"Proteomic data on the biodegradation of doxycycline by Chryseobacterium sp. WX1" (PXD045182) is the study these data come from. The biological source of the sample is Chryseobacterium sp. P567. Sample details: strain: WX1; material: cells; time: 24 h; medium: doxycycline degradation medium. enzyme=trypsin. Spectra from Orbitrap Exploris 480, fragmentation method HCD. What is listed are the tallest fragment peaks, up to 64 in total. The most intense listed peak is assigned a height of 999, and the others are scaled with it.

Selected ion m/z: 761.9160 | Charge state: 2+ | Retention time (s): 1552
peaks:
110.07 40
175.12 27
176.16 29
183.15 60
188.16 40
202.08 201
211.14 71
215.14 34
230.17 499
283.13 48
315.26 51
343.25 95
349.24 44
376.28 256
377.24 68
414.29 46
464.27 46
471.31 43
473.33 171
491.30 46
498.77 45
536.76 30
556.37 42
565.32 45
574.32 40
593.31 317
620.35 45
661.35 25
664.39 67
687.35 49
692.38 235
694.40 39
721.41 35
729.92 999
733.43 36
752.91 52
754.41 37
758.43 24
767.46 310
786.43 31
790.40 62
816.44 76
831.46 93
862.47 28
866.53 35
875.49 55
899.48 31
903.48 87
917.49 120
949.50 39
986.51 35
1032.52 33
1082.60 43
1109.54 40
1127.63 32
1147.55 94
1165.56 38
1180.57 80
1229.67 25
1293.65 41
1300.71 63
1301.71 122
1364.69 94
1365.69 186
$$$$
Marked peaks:
376.28  y1
473.33  y2
831.46  y5
377.24  b1
464.27  b2
593.31  b3
692.38  b4
903.48  b6
556.37  y3-CH4SO
767.46  y5-CH4SO
866.53  y6-CH4SO
1082.60  y8-CH4SO
986.51  b7-CH4SO
349.24  a1
565.32  a3
664.39  a4
875.49  a6
729.92  prec-CH4SO²⁺
230.17  whole tag
Leading candidate: [TMT6plex]-FSEVPNM[Oxidation]PK[TMT6plex]
Est. probability: 90%
Elemental formula: C63[13C]8H113N13[15N]2O19S
Monoisotopic mass: 1521.8267 Da
Backbone bonds with an ion: 7 of 8
Protein match: Class A beta-lactamase-related serine hydrolase (EU348_01595, A0A411DHR3)
Precursor neutral mass: 1521.817 Da
Stretches of unproven order: P5-N6